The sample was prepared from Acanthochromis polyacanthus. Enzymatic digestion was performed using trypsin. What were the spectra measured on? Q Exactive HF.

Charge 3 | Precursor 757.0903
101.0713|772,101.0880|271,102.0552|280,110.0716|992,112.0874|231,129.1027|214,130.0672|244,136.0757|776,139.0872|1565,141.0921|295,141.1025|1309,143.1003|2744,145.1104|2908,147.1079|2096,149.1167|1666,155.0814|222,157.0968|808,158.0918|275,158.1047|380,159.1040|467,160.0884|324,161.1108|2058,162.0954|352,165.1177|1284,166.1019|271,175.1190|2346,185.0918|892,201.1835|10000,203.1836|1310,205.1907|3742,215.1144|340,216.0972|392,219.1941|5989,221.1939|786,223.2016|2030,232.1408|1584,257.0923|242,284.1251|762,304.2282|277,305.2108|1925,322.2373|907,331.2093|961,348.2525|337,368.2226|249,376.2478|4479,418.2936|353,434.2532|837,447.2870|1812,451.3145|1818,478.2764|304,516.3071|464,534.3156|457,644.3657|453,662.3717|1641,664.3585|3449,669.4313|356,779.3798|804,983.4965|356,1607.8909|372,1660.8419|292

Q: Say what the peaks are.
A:
175.1190,y1 +R
232.1408,y2 +G
331.2093,y3 +V
478.2764,y4 +F
664.3585,y5 +W
779.3798,y6 +D
1607.8909,y11
376.2478,b1 +[+304.2054]-A
447.2870,b2 +A
534.3156,b3 +S
662.3717,b4 +Q
158.0918,y1-NH3
215.1144,y2-NH3
516.3071,b3-H2O
644.3657,b4-H2O
348.2525,a1
284.1251,internal PGE
101.0713,Imm-Q
102.0552,Imm-E
112.0874,Imm-R-NH3
305.2108,whole tag

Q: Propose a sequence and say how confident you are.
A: [+304.2054]-AASQPGEIK[+304.2054]DWFVGR
Assignment confidence: secure, 99%

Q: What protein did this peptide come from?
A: Carboxypeptidase E (A0A3Q1F3A8), residues 143 to 157.

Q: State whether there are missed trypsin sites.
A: Uncut after K9; total 1.

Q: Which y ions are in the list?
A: y1, y2, y3, y4, y5, y6 and y11.